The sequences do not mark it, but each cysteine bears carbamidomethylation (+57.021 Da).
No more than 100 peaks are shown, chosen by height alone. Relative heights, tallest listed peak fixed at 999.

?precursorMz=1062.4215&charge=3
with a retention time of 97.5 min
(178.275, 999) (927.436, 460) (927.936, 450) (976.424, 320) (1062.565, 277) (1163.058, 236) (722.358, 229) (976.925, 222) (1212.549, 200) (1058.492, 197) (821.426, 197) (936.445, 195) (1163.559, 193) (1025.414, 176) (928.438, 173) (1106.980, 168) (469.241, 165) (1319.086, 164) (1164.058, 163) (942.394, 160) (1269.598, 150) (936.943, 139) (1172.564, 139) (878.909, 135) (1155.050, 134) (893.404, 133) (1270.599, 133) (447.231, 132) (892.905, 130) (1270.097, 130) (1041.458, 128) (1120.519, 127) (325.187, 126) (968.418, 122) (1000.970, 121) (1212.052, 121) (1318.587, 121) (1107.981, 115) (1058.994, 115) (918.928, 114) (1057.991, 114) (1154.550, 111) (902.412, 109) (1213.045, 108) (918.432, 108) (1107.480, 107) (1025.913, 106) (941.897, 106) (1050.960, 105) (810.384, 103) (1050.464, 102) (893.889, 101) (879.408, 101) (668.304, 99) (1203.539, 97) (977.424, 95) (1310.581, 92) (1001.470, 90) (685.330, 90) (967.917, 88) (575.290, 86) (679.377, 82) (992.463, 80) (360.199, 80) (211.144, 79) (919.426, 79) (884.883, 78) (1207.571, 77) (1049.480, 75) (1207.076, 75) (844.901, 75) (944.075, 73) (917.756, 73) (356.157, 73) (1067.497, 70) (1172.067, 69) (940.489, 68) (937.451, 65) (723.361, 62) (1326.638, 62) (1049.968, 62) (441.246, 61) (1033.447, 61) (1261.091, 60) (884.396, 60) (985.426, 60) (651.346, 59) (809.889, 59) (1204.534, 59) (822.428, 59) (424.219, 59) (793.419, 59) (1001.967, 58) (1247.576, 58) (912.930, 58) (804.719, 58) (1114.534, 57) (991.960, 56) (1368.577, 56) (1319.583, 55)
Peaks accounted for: 360.199 y3, 447.231 y4, 575.290 y5, 722.358 y6, 821.426 y7, 936.445 y8, 1247.576 y11-H3PO4, 809.889 y14-H3PO4++, 1025.414 y17-H3PO4++, 469.241 b6-H3PO4, 679.377 b8-H3PO4, 793.419 b9-H3PO4, 940.489 b10-H3PO4, 723.361 y6 isotope, 810.384 y14-H3PO4++ isotope, 822.428 y7 isotope, 937.451 y8 isotope, 1025.913 y17-H3PO4++ isotope
Matches:
#1 AAIGSS[+79.9663]PLNFPS[+79.9663]S[+79.9663]SQRQNS[+79.9663]DVFQSQGR (0.60)
#2 AAIGS[+79.9663]SPLNFPS[+79.9663]S[+79.9663]SQRQNS[+79.9663]DVFQSQGR (0.15)
#3 AAIGSS[+79.9663]PLNFPS[+79.9663]SS[+79.9663]QRQNS[+79.9663]DVFQSQGR (0.05)
#4 AAIGSS[+79.9663]PLNFPSS[+79.9663]S[+79.9663]QRQNS[+79.9663]DVFQSQGR (0.05)
The site of the modification is ambiguous.
From protein: DNA replication licensing factor MCM4 (MCM4, P30665); Position in protein: 64-90

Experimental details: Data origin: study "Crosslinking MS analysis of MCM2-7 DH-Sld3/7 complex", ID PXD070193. The sample material stems from Saccharomyces cerevisiae. Experimental condition: run type: fraction series; material: purified MCM2-7 double hexamer-Sld3/Sld7 protein complex; treatment: BS3 crosslinking; dose: 5 mM BS3; extract: tryptic peptides, size exclusion enriched crosslinked peptides; fraction: SEC fraction 10. Cleavage enzyme: trypsin. The spectra were recorded on Orbitrap Fusion Lumos.